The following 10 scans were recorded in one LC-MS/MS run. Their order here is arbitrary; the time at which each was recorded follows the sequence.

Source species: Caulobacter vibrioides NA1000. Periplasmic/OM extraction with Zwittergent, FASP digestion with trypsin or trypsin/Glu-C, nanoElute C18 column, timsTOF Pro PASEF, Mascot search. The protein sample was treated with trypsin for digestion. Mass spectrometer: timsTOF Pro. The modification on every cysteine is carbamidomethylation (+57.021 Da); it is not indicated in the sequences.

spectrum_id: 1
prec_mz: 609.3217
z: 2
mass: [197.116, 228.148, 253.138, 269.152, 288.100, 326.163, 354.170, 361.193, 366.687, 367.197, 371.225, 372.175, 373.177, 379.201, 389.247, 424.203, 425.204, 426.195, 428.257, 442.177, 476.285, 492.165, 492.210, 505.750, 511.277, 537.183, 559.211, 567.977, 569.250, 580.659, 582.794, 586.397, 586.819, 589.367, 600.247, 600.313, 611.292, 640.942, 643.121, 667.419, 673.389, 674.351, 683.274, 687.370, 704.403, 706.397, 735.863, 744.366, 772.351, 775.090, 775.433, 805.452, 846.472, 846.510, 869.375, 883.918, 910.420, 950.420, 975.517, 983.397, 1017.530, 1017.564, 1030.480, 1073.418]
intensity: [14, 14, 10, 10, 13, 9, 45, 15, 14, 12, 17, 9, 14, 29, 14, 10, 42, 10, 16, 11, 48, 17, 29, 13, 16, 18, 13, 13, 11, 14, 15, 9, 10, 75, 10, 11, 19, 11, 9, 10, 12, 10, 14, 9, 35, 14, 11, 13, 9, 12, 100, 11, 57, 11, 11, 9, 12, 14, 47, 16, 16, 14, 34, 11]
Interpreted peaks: 389.247: y3 +TLR; 476.285: y4 +S; 589.367: y5 +L; 704.403: y6 +D; 775.433: y7 +A; 846.472: y8 +A; 975.517: y9 +E; 372.175: b3 +EIE; 687.370: y6-NH3; 354.170: b3-H2O; 425.204: b4-H2O; 600.313: p-H2O^2
Top hit: EIEAADLSTLR
Chance of being right: 99%
Alternative assignments: none
RT: 33.0 min

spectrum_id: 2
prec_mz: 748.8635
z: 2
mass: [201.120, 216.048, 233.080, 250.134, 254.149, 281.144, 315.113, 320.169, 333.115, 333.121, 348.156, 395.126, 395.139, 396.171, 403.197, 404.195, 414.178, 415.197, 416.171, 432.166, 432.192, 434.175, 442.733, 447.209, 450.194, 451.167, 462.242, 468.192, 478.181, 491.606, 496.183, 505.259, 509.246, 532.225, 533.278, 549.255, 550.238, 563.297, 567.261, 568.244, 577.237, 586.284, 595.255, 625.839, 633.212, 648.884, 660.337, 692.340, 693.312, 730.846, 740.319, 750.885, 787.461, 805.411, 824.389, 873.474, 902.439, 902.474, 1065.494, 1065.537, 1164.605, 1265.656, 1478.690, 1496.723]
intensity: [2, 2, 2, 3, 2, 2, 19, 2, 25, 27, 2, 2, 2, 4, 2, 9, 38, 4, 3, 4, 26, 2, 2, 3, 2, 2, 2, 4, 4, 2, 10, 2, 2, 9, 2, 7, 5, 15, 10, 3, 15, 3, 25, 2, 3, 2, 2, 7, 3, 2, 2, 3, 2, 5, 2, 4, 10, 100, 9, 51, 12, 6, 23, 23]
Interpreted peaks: 462.242: y3 +WTR; 563.297: y4 +T; 692.340: y5 +E; 805.411: y6 +I; 902.474: y7 +P; 1065.537: y8 +Y; 533.278: y8^2; 1164.605: y9 +V; 1265.656: y10 +T; 333.121: b3 +CAT; 432.192: b4 +V; 595.255: b5 +Y; 442.733: y7-H2O^2; 660.337: y11-NH3^2; 315.113: b3-H2O; 414.178: b4-H2O; 577.237: b5-H2O; 404.195: a4; 567.261: a5; 1496.723: p
Top hit: CATVYPIETWTR
Chance of being right: 99%
Alternative assignments: none
RT: 39.0 min

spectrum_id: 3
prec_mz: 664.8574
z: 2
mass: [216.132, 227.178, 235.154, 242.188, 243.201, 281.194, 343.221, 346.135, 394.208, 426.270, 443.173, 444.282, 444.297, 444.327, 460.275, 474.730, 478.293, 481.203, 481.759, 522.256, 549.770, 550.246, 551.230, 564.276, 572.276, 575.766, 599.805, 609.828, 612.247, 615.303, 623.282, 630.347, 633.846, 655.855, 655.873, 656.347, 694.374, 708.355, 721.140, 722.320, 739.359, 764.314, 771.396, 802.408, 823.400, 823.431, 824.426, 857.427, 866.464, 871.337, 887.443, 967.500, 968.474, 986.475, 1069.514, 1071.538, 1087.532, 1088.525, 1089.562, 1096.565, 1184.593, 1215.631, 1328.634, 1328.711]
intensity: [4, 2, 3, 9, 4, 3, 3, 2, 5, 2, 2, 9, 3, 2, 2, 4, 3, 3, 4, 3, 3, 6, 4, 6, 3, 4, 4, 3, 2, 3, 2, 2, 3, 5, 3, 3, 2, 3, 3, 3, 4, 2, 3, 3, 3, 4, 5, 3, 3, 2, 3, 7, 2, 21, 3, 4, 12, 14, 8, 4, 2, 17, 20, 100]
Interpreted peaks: 444.282: y4; 694.374: y6 +SY; 823.431: y7 +E; 986.475: y8 +Y; 1087.532: y9 +T; 1215.631: y10 +K; 242.188: b2 +LK; 216.132: y2-H2O; 426.270: y4-H2O; 968.474: y8-H2O; 1069.514: y9-H2O; 599.805: y10-NH3^2; 655.855: p-H2O^2; 656.347: p-NH3^2; 1328.711: p; 522.256: internal KTYE
Top hit: LKTYESYPLSK
Chance of being right: 99%
Alternative assignments: none
RT: 22.4 min

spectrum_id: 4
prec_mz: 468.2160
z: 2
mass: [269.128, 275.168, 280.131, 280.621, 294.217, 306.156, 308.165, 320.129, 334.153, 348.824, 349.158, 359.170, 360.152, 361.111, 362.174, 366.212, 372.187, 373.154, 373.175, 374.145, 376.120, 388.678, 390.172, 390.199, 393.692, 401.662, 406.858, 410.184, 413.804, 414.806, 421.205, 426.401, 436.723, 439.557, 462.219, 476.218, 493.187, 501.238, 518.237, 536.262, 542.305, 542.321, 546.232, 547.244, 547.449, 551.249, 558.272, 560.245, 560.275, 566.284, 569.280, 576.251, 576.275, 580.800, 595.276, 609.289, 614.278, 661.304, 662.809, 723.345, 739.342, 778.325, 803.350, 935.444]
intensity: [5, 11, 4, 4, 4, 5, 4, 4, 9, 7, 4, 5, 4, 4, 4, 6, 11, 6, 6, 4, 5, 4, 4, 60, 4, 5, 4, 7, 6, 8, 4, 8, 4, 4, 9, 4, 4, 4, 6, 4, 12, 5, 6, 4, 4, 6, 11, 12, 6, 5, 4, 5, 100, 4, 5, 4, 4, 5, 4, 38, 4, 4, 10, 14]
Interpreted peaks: 275.168: y3 +AGK; 390.199: y4 +D; 576.275: y5 +W; 723.345: y6 +F; 362.174: y6^2; 360.152: b3 +[-17.0265]-QTF; 546.232: b4 +W; 372.187: y4-H2O; 373.175: y4-NH3; 558.272: y5-H2O; 280.131: y5-NH3^2; 518.237: a4; 306.156: internal FW-CO; 334.153: internal FW
Top hit: [-17.0265]-QTFWDAGK
Chance of being right: 95%
Alternative assignments: none
RT: 27.3 min

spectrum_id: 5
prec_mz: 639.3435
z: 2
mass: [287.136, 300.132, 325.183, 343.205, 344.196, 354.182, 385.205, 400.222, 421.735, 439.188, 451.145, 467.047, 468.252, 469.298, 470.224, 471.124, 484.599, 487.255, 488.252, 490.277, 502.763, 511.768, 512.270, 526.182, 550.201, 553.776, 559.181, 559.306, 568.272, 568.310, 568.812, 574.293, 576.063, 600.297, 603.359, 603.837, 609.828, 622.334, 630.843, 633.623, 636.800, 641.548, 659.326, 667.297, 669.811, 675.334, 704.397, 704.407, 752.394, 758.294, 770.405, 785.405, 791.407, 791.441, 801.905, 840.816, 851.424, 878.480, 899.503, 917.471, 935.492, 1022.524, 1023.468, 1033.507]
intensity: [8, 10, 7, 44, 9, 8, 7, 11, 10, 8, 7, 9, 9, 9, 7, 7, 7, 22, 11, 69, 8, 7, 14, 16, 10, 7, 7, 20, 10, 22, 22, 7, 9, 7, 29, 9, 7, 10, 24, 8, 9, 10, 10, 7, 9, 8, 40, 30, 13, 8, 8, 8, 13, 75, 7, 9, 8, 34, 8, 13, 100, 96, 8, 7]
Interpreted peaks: 343.205: y3 +PAR; 490.277: y4 +F; 603.359: y5 +I; 704.407: y6 +T; 791.441: y7 +S; 878.480: y8 +S; 468.252: y9^2 +G; 1022.524: y10 +S; 511.768: y10^2; 568.310: y11^2 +L; 603.837: y12^2 +A; 400.222: b5; 487.255: b6 +S; 574.293: b7 +S; 675.334: b8 +T; 935.492: b10 +IF; 344.196: y6-NH3^2; 502.763: y10-H2O^2; 559.306: y11-H2O^2; 325.183: b4-H2O; 770.405: b9-H2O; 917.471: b10-H2O; 630.843: p-NH3^2; 568.812: y11^2 isotope
Top hit: AALSGSSTIFPAR
Chance of being right: 99%
Alternative assignments: none
RT: 32.9 min

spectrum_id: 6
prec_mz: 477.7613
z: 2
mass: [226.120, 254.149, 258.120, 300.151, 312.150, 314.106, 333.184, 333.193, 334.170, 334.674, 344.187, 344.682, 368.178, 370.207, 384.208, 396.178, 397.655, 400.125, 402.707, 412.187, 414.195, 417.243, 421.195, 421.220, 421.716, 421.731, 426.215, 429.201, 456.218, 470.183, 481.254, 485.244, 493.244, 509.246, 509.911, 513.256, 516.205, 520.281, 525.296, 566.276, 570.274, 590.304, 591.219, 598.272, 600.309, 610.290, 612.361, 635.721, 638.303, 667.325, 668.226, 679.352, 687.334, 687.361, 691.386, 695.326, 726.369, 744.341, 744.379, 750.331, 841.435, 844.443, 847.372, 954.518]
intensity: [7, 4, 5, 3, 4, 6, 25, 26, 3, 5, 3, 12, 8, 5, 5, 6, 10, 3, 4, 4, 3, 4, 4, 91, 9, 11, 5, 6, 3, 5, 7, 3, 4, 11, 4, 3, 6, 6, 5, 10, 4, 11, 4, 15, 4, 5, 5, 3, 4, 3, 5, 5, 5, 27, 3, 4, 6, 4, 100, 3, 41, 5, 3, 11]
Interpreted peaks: 333.193: y2 +WK; 590.304: y4 +AW; 687.361: y5 +P; 344.187: y5^2; 744.379: y6 +G; 841.435: y7 +P; 421.220: y7^2; 954.518: p; 226.120: internal GPA; 695.326: internal PGPAWW
Top hit: LPGPAWWK
Chance of being right: 99%
Alternative assignments: none
RT: 39.5 min

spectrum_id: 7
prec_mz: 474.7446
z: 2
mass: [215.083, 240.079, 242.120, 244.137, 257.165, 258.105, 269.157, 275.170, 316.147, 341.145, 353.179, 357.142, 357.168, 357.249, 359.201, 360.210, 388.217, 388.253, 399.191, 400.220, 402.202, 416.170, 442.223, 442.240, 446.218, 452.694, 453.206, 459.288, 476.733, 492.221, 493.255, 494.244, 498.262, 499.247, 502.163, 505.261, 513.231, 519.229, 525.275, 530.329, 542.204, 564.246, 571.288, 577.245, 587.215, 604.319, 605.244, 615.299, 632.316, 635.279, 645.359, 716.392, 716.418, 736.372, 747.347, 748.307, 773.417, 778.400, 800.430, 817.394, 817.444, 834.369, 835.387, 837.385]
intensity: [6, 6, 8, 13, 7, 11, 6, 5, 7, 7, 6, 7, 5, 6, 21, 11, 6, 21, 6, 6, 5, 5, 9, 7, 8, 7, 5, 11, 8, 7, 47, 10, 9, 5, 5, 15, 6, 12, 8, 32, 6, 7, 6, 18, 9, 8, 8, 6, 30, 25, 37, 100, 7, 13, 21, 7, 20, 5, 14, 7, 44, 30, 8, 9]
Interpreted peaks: 275.170: y2 +QK; 388.253: y3 +L; 459.288: y4 +A; 530.329: y5 +A; 645.359: y6 +D; 716.392: y7 +A; 817.444: y8 +T; 800.430: y8-NH3; 400.220: y8-H2O^2; 215.083: b2-H2O
Top hit: MTADAALQK
Chance of being right: 99%
Alternative assignments: none
RT: 16.7 min

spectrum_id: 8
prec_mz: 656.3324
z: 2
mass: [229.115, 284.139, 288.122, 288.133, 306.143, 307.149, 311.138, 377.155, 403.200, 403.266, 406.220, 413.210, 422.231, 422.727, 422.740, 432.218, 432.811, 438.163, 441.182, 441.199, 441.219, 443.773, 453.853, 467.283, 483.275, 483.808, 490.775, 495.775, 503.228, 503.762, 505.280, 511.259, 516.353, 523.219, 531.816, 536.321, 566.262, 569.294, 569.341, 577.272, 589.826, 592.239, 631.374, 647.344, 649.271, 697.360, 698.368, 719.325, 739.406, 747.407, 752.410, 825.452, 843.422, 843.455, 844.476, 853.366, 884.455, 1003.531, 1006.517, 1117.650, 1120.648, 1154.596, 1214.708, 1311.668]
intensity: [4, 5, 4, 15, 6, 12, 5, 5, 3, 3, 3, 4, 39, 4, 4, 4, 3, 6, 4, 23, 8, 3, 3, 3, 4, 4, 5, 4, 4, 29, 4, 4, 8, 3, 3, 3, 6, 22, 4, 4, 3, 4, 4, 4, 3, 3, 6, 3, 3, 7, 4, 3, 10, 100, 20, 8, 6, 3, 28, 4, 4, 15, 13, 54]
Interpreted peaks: 403.266: y3 +KQK; 516.353: y4 +L; 631.374: y5 +D; 843.455: y7 +PD; 422.231: y7^2; 1006.517: y8 +Y; 503.762: y8^2; 306.143: b3 +GTF; 566.262: b5 +YP; 825.452: y7-H2O; 288.133: b3-H2O; 229.115: internal DL; 311.138: internal FY; 441.199: internal PDDL; 523.219: internal FYPD; 569.294: internal PDDLK
Top hit: GTFYPDDLKQK
Chance of being right: 99%
Alternative assignments: none
RT: 23.4 min

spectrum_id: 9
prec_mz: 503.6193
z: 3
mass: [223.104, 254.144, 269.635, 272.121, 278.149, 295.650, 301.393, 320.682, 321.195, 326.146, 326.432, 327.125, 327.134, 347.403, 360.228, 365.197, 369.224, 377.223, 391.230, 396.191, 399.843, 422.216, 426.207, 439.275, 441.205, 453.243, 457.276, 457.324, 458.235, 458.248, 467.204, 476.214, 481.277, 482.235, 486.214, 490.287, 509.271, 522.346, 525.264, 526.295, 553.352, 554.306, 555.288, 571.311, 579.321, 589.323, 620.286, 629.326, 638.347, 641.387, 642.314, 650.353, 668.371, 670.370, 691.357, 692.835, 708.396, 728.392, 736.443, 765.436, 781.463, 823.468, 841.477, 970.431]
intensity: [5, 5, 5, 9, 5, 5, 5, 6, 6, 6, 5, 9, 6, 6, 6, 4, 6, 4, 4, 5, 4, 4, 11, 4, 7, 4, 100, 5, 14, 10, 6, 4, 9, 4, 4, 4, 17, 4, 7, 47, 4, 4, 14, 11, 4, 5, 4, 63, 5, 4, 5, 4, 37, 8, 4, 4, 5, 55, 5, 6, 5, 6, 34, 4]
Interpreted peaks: 457.276: y5; 629.326: y7 +GD; 728.392: y8 +V; 841.477: y9 +L; 458.235: b4; 555.288: b5 +P; 278.149: b5^2; 668.371: b6 +L; 781.463: b7 +L; 391.230: b7^2; 823.468: y9-H2O; 441.205: b4-NH3; 269.635: b5-NH3^2; 272.121: internal VGD; 326.146: internal NNP
Top hit: TKNNPLLVGDPGVGK
Chance of being right: 99%
Alternative assignments: none
RT: 27.3 min

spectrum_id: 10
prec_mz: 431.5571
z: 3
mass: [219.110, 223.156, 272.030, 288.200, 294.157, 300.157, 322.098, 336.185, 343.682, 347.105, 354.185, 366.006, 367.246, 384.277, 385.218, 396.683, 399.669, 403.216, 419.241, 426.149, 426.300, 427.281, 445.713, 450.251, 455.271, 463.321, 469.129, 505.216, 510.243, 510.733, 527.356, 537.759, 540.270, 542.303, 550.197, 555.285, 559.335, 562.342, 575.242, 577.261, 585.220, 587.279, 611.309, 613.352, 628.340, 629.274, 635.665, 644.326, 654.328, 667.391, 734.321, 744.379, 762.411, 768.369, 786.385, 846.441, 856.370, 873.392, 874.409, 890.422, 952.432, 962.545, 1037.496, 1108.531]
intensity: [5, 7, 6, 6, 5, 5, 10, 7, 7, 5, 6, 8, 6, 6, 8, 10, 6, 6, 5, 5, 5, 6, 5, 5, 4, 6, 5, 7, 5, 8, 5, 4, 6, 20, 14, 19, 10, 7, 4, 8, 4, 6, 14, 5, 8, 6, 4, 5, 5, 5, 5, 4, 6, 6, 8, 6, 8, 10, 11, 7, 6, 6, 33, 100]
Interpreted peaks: 288.200: y2 +LR; 559.335: y4 +DR; 890.422: y7 +SDE; 445.713: y7^2; 1037.496: y8 +F; 1108.531: y9 +A; 611.309: y10^2 +L; 734.321: b7; 427.281: y3-NH3; 542.303: y4-NH3; 786.385: y6-NH3; 873.392: y7-NH3; 510.243: y8-H2O^2; 510.733: y8-NH3^2; 385.218: b4-H2O; 587.279: b6-H2O; 219.110: internal AF
Top hit: ALAFSDEDRLR
Chance of being right: 99%
Alternative assignments: none
RT: 26.9 min